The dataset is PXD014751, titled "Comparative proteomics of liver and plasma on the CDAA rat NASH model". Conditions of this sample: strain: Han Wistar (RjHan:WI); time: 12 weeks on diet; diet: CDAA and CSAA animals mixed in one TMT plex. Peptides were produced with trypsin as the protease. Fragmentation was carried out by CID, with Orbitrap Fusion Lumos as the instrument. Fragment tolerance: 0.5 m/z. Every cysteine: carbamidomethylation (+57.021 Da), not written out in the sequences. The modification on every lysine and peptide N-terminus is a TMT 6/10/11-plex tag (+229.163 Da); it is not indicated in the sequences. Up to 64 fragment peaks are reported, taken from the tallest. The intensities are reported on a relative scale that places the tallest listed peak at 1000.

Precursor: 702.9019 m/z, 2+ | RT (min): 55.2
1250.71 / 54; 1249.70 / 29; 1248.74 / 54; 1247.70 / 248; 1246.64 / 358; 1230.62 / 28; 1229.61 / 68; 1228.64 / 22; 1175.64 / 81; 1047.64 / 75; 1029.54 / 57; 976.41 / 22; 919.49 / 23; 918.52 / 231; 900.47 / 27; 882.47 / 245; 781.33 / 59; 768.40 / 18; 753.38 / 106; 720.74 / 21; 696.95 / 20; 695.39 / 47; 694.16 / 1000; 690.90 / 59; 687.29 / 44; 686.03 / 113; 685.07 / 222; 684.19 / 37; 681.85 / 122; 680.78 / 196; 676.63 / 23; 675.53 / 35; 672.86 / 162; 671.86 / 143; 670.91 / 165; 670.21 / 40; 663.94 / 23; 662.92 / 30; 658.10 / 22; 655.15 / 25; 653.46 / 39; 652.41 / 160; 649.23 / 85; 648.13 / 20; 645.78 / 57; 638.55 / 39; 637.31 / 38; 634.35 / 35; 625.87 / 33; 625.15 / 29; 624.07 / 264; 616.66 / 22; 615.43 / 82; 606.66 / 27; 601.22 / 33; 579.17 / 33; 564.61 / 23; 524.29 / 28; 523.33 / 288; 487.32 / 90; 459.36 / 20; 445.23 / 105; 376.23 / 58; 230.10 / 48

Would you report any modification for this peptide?
No, nothing to report.

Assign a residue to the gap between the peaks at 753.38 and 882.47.
The gap comes to 129.09. The residue that fits is glutamate (E), residue mass 129.04.

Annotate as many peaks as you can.
prec-H2O++ 694.16
y2+ 523.33
b5+ 882.47
y5+ 918.52
y3+ 652.41
b4+ 753.38
b2+ 487.32
y4+ 781.33
y1+ 376.23
b6+ 1029.54
y3+ M+1 653.46
y3-H2O+ 634.35
y2+ M+1 524.29
y5-H2O+ 900.47
y5+ M+1 919.49
a2+ 459.36

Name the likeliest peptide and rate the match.
  TRHEEFK | 99%

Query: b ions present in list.
b2, b4, b5 and b6.